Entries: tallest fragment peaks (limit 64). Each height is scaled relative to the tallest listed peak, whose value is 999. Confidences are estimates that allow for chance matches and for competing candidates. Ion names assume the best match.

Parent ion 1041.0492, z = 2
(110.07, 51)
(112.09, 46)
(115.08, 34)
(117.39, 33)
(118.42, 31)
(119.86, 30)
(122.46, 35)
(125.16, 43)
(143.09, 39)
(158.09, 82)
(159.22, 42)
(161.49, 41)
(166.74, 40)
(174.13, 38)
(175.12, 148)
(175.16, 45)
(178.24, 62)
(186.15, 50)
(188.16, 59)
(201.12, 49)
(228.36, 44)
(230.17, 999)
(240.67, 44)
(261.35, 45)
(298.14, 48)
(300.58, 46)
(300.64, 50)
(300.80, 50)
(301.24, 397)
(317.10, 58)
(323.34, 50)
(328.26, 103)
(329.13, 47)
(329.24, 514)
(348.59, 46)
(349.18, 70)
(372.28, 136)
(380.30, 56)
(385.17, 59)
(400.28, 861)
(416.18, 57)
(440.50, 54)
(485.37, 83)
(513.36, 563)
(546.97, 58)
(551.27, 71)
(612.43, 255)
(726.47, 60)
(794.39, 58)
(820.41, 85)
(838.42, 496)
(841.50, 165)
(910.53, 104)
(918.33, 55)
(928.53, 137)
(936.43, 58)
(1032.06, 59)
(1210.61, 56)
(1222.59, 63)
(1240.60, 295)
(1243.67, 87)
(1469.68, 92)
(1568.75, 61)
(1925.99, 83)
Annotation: 175.12 y1; 551.27 y5; 838.42 y8; 1240.60 y12; 1469.68 y14; 329.24 b1; 400.28 b2; 513.36 b3; 612.43 b4; 726.47 b5; 841.50 b6; 928.53 b7; 1243.67 b10; 158.09 y1-NH3; 820.41 y8-H2O; 936.43 y9-NH3; 1222.59 y12-H2O; 910.53 b7-H2O; 301.24 a1; 372.28 a2; 485.37 a3; 201.12 int(SL); 416.18 int(VNDS); 112.09 immonium R-NH3; 230.17 tag ion
Plausible peptides:
1. [TMT6plex]-VALVNDSLSDVTSTTSSR: 0.99
Modified residues: a TMT 6/10/11-plex tag on the N-terminus | Calculated monoisotopic mass: 2080.0851 Da | Share of listed intensity explained: 75% | Cleavages seen: 10 of 17 | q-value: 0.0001 | From protein: Zinc finger CCCH-type antiviral protein 1 (ZC3HAV1, Q7Z2W4) | Taxon: Homo sapiens | Order not shown by the fragments: L8-D10, V11-S13, T14-S17

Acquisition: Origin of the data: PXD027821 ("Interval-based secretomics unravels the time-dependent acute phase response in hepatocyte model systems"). Derived from Homo sapiens. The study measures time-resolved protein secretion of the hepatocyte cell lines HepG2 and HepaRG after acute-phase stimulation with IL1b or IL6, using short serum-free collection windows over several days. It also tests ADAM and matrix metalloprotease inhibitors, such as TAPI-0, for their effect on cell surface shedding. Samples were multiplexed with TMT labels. Conditions of this sample: material: secretome (cell culture supernatant). Proteolysis was carried out with trypsin. Tandem mass spectra were obtained on Q Exactive.